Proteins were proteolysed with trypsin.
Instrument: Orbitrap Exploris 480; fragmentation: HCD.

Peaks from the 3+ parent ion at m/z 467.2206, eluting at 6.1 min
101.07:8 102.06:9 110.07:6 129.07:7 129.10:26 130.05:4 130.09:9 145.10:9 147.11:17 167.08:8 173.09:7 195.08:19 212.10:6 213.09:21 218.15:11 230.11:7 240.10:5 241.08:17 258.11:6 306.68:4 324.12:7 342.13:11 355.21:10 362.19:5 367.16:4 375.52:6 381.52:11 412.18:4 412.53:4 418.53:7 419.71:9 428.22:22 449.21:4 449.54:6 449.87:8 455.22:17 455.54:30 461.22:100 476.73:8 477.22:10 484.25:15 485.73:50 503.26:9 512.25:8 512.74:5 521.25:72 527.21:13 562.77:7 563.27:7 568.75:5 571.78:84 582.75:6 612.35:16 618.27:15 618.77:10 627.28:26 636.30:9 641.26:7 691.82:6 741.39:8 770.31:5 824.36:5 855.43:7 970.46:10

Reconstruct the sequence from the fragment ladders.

The precursor has m/z 467.2206 and charge 3+, which gives a neutral mass of 1398.640 Da.

y ladder as read from the C-terminus, with water plus a proton (19.018) as the base:
y1 147.11: +128.09 = K
y2 218.15: +71.04 = A
y3 355.21: +137.06 = H
y4 484.25: +129.04 = E
y5 612.35: +128.10 = K
y6 741.39: +129.04 = E
y7 855.43: +114.04 = N
y8 970.46: +115.03 = D
Remainder from the last y ion to MH+: 429.19 = a gap that this step does not resolve

Partial sequence: <gap 429.19>DNEKEHAK.

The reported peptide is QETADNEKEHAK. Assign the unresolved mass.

429.19 Da is QETA, whose residues add up to 429.186.
Total: 1398.638 Da calculated, 1398.640 Da from the precursor.

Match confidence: near certain
Fragment ions: 461.22 = prec-H2O^3+, 571.78 = y10^2+, 521.25 = y9^2+, 485.73 = y8^2+, 129.10 = y1-H2O, 428.22 = y7^2+, 147.11 = y1, 241.08 = b2-NH3, 612.35 = y5, 618.27 = b11-H2O^2+, 484.25 = y4, 527.21 = b5-H2O, 218.15 = y2, 342.13 = b3-NH3, 381.52 = y10^3+, 355.21 = y3, 618.77 = b11-NH3^2+, 477.22 = y8-NH3^2+, 970.46 = y8, 419.71 = y7-NH3^2+, 636.30 = y11^2+, 145.10 = internal-TA-CO, 102.06 = imm E, 130.09 = y1-NH3, 476.73 = y8-H2O^2+, 512.25 = y9-H2O^2+, 101.07 = a1, 741.39 = y6, 173.09 = internal-TA, 855.43 = y7, 562.77 = y10-H2O^2+, 641.26 = b6-H2O, 230.11 = a2, 563.27 = y10-NH3^2+, 582.75 = b10-H2O^2+, 110.07 = imm H, 258.11 = b2, 240.10 = b2-H2O, 362.19 = y6-H2O^2+, 512.74 = y9-NH3^2+, 306.68 = y5^2+, 412.18 = b4-H2O